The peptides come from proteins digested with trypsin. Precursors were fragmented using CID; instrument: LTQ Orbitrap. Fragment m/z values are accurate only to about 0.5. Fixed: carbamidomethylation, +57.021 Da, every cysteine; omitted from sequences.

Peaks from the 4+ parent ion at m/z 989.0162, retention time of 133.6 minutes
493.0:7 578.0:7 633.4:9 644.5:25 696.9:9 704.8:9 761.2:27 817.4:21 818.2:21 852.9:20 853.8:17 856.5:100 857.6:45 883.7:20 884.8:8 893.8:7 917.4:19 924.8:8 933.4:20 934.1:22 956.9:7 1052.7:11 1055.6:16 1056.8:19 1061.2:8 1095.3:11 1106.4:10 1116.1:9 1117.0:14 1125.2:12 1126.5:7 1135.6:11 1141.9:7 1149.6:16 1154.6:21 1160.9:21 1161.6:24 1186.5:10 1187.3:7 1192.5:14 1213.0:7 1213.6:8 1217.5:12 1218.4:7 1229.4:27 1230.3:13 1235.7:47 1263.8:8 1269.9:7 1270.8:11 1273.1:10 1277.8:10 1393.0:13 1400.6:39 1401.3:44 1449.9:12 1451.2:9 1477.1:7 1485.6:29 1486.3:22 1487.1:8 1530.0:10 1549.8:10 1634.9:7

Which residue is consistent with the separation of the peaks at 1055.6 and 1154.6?
With a residue mass of 99.1, valine (V) matches the gap of 99.0.

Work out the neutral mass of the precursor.
It is 3952.036 Da, since (m/z − 1.00728) × 4 gives that value.

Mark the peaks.
644.5,y6
856.5,y8 +PD
493.0,y9(2+) +K
1055.6,y10 +A
1154.6,y11 +V
578.0,y11(2+)
1269.9,y12 +D
1400.6,y13 +M
883.7,y16(2+) +HVE
933.4,y17(2+) +V
1061.2,y19(2+) +QQ
1125.2,y20(2+) +Q
1160.9,y21(2+) +A
1217.5,y22(2+) +L
1135.6,b9
1263.8,b10 +Q
696.9,b11(2+) +E
761.2,b12(2+) +Q
817.4,b13(2+) +L
852.9,b14(2+) +A
1213.0,b20(2+)
1449.9,b24(2+)
1485.6,b25(2+) +A
1141.9,b29(3+)
1116.1,y20-H2O(2+)
857.6,y8 M+1

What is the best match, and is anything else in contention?
IHEEEVRELQEQLAQQQVHVEMDVAKPDLTAALR
Confidence: 99%

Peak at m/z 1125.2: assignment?
The peak at m/z 1125.2 is assigned to y20(2+), which represents the last 20 residues (QQQVHVEMDVAKPDLTAALR), charge 2+.

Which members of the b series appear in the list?
b9, b10, b11, b12, b13, b14, b20, b24, b25 and b29.